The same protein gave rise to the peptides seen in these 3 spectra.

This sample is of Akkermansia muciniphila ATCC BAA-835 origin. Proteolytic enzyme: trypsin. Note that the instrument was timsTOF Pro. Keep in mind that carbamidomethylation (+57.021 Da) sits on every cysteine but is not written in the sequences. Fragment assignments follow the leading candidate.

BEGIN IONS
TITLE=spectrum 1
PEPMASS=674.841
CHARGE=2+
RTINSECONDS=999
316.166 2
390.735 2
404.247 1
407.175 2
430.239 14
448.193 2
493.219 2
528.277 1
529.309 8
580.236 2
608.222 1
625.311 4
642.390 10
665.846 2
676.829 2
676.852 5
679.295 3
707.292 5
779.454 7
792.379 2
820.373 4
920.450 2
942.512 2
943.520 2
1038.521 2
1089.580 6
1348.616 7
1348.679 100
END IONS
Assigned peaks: 1348.679 -> precursor; 430.239 -> y4; 642.390 -> y6; 529.309 -> y5; 779.454 -> y7; 1089.580 -> y9; 707.292 -> b5; 625.311 -> y10(2+); 820.373 -> b6; 679.295 -> a5; 792.379 -> a6; 943.520 -> y8 13C; 316.166 -> y3-NH3; 942.512 -> y8; 448.193 -> internal FYH; 665.846 -> precursor-H2O(2+); 407.175 -> b3; 608.222 -> internal CFYH
Suggested sequence: VCFYHLVPTGR (99%)

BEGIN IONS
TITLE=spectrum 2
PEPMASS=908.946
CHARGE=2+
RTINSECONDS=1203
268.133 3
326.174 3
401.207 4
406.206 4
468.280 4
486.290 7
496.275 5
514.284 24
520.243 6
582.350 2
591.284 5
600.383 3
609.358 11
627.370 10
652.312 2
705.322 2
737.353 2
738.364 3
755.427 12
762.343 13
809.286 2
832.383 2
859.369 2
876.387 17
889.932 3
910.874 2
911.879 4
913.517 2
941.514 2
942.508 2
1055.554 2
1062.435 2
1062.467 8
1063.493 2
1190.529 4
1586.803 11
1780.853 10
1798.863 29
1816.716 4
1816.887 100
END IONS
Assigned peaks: 1816.887 -> precursor; 514.284 -> b5; 876.387 -> y10; 762.343 -> y9; 755.427 -> b7; 609.358 -> b6-H2O; 1586.803 -> y16; 627.370 -> b6; 1062.467 -> y11; 486.290 -> a5; 520.243 -> y5; 496.275 -> b5-H2O; 591.284 -> y6; 1190.529 -> y12; 401.207 -> b4; 406.206 -> y4; 326.174 -> b3-H2O; 859.369 -> y10-NH3; 705.322 -> y8; 1055.554 -> b9; 737.353 -> y15(2+); 652.312 -> y13(2+); 913.517 -> a8; 941.514 -> b8
Suggested sequence: ETLGLLQWNGGGANSSGR (99%)

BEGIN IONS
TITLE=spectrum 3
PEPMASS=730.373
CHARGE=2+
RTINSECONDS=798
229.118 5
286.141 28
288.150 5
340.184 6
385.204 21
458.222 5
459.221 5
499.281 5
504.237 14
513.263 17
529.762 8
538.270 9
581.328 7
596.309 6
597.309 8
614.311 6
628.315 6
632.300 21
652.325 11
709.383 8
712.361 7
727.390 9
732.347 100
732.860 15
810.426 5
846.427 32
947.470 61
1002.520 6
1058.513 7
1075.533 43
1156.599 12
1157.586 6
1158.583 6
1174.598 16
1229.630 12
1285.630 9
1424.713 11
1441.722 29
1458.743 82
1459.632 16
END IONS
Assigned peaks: 947.470 -> y8; 1075.533 -> y9; 846.427 -> y7; 286.141 -> b3; 632.300 -> y5; 385.204 -> b4; 513.263 -> b5; 1174.598 -> y10; 504.237 -> y4; 1156.599 -> y10-H2O; 652.325 -> y11(2+); 538.270 -> y9(2+); 727.390 -> b7; 1285.630 -> b12; 529.762 -> y9-NH3(2+); 709.383 -> b7-H2O; 1058.513 -> y9-NH3; 614.311 -> b6; 596.309 -> b6-H2O; 1157.586 -> y10-NH3; 1158.583 -> y10-NH3 13C; 810.426 -> b8-H2O; 229.118 -> internal VE; 458.222 -> internal EVQT
Suggested sequence: GVEVQTLTQEEAR (99%)

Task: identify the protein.
Pre-heme d1 synthase (Amuc_0791, B2UQ90).

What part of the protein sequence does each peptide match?
VCFYHLVPTGR (216-226), GVEVQTLTQEEAR (227-239), ETLGLLQWNGGGANSSGR (287-304).

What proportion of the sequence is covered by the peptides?
10% coverage, from 42 of 415 residues.